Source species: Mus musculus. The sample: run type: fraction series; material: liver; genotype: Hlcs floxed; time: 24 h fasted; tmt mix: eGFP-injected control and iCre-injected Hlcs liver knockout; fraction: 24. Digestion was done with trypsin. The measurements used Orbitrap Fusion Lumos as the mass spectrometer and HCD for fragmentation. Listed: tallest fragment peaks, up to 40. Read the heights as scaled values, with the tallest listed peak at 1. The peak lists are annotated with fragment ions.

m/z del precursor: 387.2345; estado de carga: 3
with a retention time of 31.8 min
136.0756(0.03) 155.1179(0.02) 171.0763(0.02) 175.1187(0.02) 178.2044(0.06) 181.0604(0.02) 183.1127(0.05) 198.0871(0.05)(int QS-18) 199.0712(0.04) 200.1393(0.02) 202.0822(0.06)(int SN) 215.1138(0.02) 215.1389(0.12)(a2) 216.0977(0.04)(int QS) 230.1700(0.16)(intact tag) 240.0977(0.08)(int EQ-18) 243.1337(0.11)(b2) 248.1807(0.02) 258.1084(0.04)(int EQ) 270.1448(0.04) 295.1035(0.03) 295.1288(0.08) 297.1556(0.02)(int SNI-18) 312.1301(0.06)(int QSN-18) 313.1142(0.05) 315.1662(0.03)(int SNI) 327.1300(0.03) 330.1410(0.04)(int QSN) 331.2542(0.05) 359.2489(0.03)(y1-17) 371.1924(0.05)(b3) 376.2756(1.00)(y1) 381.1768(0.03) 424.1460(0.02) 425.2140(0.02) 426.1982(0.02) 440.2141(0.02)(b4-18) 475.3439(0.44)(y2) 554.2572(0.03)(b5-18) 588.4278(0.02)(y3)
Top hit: LEQSNIVK(+229.16)
Posterior probability: 99%
Mods: a TMT 6/10/11-plex tag on K8 | Elemental formula: C48[13C]4H91N12[15N]O16 | Theoretical neutral mass: 1158.6811 Da | From protein: Peptidyl-prolyl cis-trans isomerase FKBP4 (Fkbp4, P30416) | Residues: 267-274 | Taxon: Mus musculus